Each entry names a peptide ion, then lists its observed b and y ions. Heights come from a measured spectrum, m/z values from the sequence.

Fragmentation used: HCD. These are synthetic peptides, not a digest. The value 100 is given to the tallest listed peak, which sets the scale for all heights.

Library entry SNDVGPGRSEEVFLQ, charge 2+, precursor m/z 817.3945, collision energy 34
147.076	100	y_1
202.082	13	b_2
260.160	48	y_2
317.109	41	b_3
407.229	3	y_3
416.178	3	b_4
473.199	4	b_5
564.749	8	b_11^2
614.284	3	b_12^2
783.374	4	b_8
870.406	2	b_9
999.449	7	b_10
1128.492	41	b_11
1161.590	10	y_10
1218.611	18	y_11
1227.560	26	b_12
1317.680	2	y_12
1374.628	26	b_13
1432.707	1	y_13
1487.713	9	b_14

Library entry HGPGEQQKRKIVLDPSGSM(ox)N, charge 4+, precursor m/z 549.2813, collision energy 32
133.061	50	y_1
195.088	44	b_2
280.096	9	y_2
420.570	2	b_11^3
453.593	16	b_12^3
478.204	8	b_5
491.288	26	b_13^3
529.630	100	b_14^3
561.981	15	b_15^3
573.810	1	b_10^2
590.992	32	b_16^3
606.263	2	b_6
608.234	2	y_6
609.999	60	b_17^3
630.352	6	b_11^2
639.010	81	b_18^3
679.886	10	b_12^2
688.021	8	b_19^3
736.428	10	b_13^2
793.942	51	b_14^2
885.984	2	b_16^2
914.495	5	b_17^2
958.011	4	b_18^2

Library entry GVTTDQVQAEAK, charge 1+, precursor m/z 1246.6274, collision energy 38
147.113	48	y_1
157.097	55	b_2
218.150	100	y_2
258.145	62	b_3
347.193	31	y_3
359.193	16	b_4
418.230	70	y_4
474.219	45	b_5
546.288	54	y_5
602.278	32	b_6
645.357	31	y_6
701.346	23	b_7
773.415	9	y_7

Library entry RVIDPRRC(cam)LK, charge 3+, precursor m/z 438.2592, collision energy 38
147.113	9	y_1
256.177	5	b_2
260.197	2	y_2
366.719	1	y_5^2
369.261	7	b_3
415.245	89	y_6^2
420.228	2	y_3
484.288	100	b_4
576.329	3	y_4

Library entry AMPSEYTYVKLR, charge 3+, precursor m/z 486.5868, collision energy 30
175.119	13	y_1
203.085	17	b_2
208.653	1	y_3^2
258.187	1	y_4^2
288.203	12	y_2
339.719	1	y_5^2
390.242	6	y_6^2
416.298	29	y_3
471.774	20	y_7^2
515.366	28	y_4
536.295	19	y_8^2
579.811	78	y_9^2
628.338	100	y_10^2
678.430	29	y_5
779.477	40	y_6
942.541	33	y_7
1071.583	23	y_8
1158.615	31	y_9

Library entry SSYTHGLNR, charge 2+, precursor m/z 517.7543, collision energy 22
175.071	14	b_2
175.119	12	y_1
289.162	11	y_2
298.667	26	y_5^2
338.135	12	b_3
349.191	49	y_6^2
402.246	8	y_3
430.722	100	y_7^2
439.182	30	b_4
459.267	82	y_4
474.238	34	y_8^2
576.241	38	b_5
596.326	85	y_5
633.263	8	b_6
697.374	52	y_6
746.347	10	b_7
860.437	23	y_7

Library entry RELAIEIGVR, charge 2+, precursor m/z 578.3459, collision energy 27
175.119	73	y_1
286.151	12	b_2
331.209	4	y_3
356.703	3	b_6^2
399.235	4	b_3
413.245	4	b_7^2
441.756	7	b_8^2
444.293	100	y_4
470.272	5	b_4
573.336	6	y_5
583.356	17	b_5
686.420	7	y_6
712.399	95	b_6
757.457	9	y_7
825.483	13	b_7
870.541	17	y_8
882.504	23	b_8
981.573	38	b_9
999.583	31	y_9

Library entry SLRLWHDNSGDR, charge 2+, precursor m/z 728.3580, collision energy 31
175.119	98	y_1
201.123	9	b_2
290.146	1	y_2
347.167	4	y_3
357.224	22	b_3
400.668	5	y_7^2
434.199	5	y_4
454.741	2	b_7^2
470.309	6	b_4
493.707	4	y_8^2
511.762	3	b_8^2
548.242	100	y_5
550.249	4	y_9^2
555.278	3	b_9^2
583.789	3	b_10^2
628.300	6	y_10^2
641.302	11	b_11^2
656.388	9	b_5
663.269	18	y_6
684.842	2	y_11^2
793.447	12	b_6
800.328	21	y_7
908.474	72	b_7
986.407	16	y_8
1022.517	3	b_8
1099.492	18	y_9
1109.549	1	b_9
1166.570	2	b_10
1281.597	53	b_11

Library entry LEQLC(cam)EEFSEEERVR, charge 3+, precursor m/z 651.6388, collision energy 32
175.119	14	y_1
243.134	32	b_2
274.187	3	y_2
280.169	3	y_4^2
344.690	3	y_5^2
371.193	22	b_3
409.212	1	y_6^2
430.288	6	y_3
452.728	8	y_7^2
484.277	2	b_4
526.262	20	y_8^2
559.331	5	y_4
590.783	25	y_9^2
655.305	36	y_10^2
688.374	4	y_5
735.320	100	y_11^2
791.862	90	y_12^2
855.891	88	y_13^2
920.413	35	y_14^2
1051.517	1	y_8
1180.559	1	y_9

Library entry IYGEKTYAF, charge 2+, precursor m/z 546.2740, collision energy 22
166.086	25	y_1
237.123	8	y_2
277.155	34	b_2
334.176	2	b_3
463.219	3	b_4
463.735	4	b_8^2
489.732	6	y_8^2
629.329	4	y_5
758.372	2	y_6
815.393	100	y_7
855.425	8	b_7
926.462	26	b_8
978.457	31	y_8

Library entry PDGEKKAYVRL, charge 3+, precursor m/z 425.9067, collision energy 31
132.102	7	y_1
213.087	11	b_2
270.108	8	b_3
288.203	5	y_2
328.174	7	b_6^2
363.693	3	b_7^2
375.237	9	y_6^2
387.271	10	y_3
399.151	10	b_4
439.285	14	y_7^2
532.317	28	y_9^2
550.335	43	y_4
589.830	46	y_10^2
621.372	100	y_5
749.467	51	y_6
877.562	8	y_7

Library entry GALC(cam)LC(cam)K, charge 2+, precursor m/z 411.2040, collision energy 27
129.066	19	b_2
147.113	17	y_1
242.150	6	b_3
290.633	4	y_4^2
307.143	31	y_2
347.175	30	y_5^2
382.693	2	y_6^2
402.181	3	b_4
420.228	38	y_3
580.258	100	y_4
693.342	55	y_5